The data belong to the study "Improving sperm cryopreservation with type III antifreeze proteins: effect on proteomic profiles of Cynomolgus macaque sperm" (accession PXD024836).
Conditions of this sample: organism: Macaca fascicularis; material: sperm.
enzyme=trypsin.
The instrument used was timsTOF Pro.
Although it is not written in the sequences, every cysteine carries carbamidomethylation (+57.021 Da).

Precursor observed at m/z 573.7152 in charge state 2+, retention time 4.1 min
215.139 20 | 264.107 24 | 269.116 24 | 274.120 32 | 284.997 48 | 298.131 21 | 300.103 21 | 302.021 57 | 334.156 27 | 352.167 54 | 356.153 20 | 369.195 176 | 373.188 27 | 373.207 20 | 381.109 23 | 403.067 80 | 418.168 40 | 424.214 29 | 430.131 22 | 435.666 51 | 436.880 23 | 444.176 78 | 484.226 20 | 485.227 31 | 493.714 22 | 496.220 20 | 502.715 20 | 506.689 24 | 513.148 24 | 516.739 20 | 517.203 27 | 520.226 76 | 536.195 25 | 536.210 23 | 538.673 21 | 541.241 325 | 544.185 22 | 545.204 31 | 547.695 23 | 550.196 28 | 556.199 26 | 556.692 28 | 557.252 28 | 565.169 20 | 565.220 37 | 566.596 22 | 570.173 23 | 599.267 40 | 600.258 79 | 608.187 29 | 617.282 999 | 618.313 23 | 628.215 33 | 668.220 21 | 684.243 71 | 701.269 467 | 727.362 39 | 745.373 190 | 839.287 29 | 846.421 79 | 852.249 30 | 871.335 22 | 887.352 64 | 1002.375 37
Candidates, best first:
#1 GSDWCGDHGR 0.99
PTMs: only the fixed ones
Chemical formula: C45H63N17O17S
Precursor mass error: -13.1 ppm
Explained intensity: 33%
Backbone bonds with an ion: 6 of 9
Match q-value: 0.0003
Residues whose order the peaks leave open: G6-D7, H8-R10
Fragment annotation:
352.17	y3-NH3
369.20	y3
435.67	y7-NH3++
444.18	y7++
536.20	y9-H2O++
541.24	y5
545.20	y9++
684.24	y6-NH3
701.27	y6
887.35	y7
1002.38	y8